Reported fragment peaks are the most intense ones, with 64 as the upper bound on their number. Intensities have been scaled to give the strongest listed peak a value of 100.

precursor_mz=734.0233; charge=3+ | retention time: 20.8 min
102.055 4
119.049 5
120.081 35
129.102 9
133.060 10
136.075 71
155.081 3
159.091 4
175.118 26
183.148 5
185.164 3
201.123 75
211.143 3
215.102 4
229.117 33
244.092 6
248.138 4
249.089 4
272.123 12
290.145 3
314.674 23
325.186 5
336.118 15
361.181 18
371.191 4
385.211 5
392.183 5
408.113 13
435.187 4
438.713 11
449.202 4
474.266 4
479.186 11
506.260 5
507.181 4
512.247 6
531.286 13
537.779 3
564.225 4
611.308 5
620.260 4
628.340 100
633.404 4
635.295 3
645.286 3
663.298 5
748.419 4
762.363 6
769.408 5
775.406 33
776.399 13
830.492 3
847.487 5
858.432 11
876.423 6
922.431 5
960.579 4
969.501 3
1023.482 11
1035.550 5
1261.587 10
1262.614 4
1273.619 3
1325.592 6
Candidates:
- DLYGN[+0.9840]VVLSGGTTM[+15.9949]FPGIADR (0.99)
Modifications: deamidation on N5 and oxidation on M14
Chemical formula: C96H150N24O33S
Calculated monoisotopic mass: 2199.0518 Da
Precursor mass error: -1.7 ppm
Share of listed intensity explained: 76%
Cleavages seen: 15 of 20
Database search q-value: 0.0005
Neutral mass: 2199.048 Da
Labelled peaks: 120.081 F immonium, 136.075 Y immonium, 155.081 int. PG, 175.118 y1, 201.123 a2, 215.102 int. N[+0.9840]V, 229.117 b2, 249.089 int. TM[+15.9949], 272.123 int. GN[+0.9840]V, 290.145 y2, 314.674 y6^2, 336.118 int. YGN[+0.9840], 361.181 y3, 371.191 int. GN[+0.9840]VV, 392.183 b3, 435.187 int. YGN[+0.9840]V, 449.202 b4, 474.266 y4, 512.247 y9^2, 531.286 y5, 564.225 b5, 611.308 y6-NH3, 628.340 y6, 645.286 b6-H2O, 663.298 b6, 762.363 b7, 775.406 y7, 858.432 b8-NH3, 876.423 y17^2, 922.431 y8, 1023.482 y9, 1261.587 b13-NH3

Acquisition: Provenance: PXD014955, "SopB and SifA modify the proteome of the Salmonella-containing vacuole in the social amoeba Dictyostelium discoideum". The study covers Dictyostelium discoideum and Salmonella enterica subsp. enterica serovar Typhimurium str. 14028S. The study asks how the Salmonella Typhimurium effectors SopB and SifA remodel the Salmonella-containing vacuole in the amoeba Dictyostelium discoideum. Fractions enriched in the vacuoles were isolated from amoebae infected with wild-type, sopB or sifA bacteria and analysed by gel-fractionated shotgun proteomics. Experimental condition: fraction: gel slice 7. Digestion protease: trypsin. Spectra from Q Exactive, fragmentation method HCD.